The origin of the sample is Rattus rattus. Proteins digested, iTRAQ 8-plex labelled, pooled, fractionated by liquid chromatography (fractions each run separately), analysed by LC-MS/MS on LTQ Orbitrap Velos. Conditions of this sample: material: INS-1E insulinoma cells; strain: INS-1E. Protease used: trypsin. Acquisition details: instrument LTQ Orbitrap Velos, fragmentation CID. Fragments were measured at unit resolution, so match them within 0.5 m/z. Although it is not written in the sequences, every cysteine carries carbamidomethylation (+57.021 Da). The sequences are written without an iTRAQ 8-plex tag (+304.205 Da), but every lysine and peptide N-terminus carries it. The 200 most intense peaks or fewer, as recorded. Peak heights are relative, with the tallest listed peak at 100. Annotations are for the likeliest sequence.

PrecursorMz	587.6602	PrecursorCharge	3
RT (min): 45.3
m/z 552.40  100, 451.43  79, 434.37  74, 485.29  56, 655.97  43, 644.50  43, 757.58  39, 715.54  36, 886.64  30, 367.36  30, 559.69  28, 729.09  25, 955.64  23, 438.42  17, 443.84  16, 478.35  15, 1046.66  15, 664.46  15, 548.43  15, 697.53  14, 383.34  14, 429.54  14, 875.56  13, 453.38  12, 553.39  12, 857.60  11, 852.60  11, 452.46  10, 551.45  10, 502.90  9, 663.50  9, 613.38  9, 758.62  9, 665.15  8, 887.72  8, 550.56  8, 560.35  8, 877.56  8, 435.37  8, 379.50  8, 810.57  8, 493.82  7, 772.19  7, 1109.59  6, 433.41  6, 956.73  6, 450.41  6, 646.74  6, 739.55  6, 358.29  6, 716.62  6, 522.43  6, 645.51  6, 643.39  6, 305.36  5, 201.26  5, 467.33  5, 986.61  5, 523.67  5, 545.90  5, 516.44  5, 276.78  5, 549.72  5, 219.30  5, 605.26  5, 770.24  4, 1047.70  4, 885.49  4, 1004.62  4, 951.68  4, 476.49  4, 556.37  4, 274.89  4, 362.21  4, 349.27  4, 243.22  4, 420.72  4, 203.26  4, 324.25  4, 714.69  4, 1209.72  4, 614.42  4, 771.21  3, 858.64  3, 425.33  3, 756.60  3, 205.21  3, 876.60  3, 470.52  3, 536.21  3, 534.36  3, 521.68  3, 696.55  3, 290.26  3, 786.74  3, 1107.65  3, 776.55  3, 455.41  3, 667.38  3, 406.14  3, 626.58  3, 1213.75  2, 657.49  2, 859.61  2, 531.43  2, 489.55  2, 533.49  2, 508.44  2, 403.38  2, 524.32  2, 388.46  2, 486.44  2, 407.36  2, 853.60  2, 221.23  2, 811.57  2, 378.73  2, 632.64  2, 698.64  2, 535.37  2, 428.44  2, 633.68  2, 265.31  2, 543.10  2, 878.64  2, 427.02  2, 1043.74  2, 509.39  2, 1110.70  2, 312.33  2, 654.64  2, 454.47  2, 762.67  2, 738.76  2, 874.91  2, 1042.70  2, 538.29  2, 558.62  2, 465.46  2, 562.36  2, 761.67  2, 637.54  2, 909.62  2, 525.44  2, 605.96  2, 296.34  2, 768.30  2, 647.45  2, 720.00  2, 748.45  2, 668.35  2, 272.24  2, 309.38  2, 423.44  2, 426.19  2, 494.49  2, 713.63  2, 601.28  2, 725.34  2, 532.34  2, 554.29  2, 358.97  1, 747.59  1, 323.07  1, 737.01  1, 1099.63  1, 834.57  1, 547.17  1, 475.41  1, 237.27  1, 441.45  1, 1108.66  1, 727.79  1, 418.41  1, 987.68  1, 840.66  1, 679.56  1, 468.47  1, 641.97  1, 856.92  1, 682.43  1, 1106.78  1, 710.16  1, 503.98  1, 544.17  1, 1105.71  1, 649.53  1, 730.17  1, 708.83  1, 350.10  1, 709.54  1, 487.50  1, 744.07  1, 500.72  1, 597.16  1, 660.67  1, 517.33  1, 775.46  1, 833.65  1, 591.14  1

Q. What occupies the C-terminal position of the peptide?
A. Lysine, K.

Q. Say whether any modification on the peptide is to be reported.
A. Nope.

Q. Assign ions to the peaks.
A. 552.40 [y2]; 451.43 [y1]; 434.37 [b1]; 655.97 [b8(2+)]; 644.50 [b3]; 757.58 [b4]; 715.54 [y3]; 886.64 [b5]; 559.69 [y6(2+)]; 438.42 [y4(2+)]; 443.84 [b5(2+)]; 1046.66 [b6]; 664.46 [y8(2+)]; 697.53 [y3-18]; 429.54 [y4-18(2+)]; 875.56 [y4]; 553.39 [y2 13C]; 452.46 [y1 13C]; 502.90 [y5(2+)]; 758.62 [b4 13C]; 887.72 [b5 13C]; 550.56 [y6-18(2+)]; 435.37 [b1 13C]; 433.41 [y1-18]; 716.62 [y3 13C]; 645.51 [b3 13C]; 1047.70 [b6 13C]; 1004.62 [y5]; 1209.72 [b7]; 876.60 [y4 13C]; 531.43 [b2]; 698.64 [y3-18 13C]

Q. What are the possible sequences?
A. EPLLECYTK (confidence 99%)